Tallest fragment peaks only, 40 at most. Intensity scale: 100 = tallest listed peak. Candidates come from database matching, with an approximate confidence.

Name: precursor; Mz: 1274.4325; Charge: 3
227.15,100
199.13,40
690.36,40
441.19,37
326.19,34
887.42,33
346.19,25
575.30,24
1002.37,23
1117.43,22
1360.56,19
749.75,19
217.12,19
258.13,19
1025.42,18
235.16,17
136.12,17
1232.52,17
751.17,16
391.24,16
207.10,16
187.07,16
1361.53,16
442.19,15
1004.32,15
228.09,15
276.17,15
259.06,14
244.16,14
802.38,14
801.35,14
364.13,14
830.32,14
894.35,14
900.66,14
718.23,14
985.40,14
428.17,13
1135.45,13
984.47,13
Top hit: not identified
Observed mass: 3820.276 Da

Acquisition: The sample comes from Mus musculus. Instrument = Orbitrap Fusion Lumos. Fragment m/z values are accurate only to about 0.5.